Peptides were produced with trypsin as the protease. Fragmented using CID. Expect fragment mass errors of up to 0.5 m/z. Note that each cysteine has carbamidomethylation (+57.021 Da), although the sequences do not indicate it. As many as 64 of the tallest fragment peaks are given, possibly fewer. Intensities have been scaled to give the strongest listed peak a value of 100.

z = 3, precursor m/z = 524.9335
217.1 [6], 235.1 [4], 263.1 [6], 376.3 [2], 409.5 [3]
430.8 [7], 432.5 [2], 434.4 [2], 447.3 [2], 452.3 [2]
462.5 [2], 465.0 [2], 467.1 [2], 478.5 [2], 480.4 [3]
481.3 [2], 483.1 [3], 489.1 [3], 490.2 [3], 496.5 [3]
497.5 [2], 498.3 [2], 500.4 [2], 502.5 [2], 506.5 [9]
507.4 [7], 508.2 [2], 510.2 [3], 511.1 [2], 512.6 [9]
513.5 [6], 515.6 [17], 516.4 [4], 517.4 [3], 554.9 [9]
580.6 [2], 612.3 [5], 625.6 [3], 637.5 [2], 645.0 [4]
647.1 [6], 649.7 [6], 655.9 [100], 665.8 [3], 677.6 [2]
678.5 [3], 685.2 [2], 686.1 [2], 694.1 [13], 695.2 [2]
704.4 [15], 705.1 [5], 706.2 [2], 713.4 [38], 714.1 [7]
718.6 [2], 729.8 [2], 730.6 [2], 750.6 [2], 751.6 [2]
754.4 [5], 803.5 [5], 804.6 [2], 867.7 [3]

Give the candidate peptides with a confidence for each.
FDSDIQLEYNGK(+8.01)K(+8.01)
Confidence: 0.99

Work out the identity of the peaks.
| m/z | ion |
|---|---|
| 235.1 | a2 |
| 263.1 | b2 |
| 434.4 | y7^2 |
| 465.0 | b4 |
| 554.9 | y9^2 |
| 612.3 | y10^2 |
| 655.9 | y11^2 |
| 704.4 | y12-H2O^2 |
| 713.4 | y12^2 |
| 754.4 | y6 |

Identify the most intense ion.
m/z 655.9 is assigned as y11^2, that is, the last 11 residues (SDIQLEYNGKK), charge 2+.

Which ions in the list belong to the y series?
y6, y7, y9, y10, y11 and y12.

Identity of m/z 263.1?
Ion b2 is the peak at m/z 263.1: the first 2 residues (FD), charge 1+.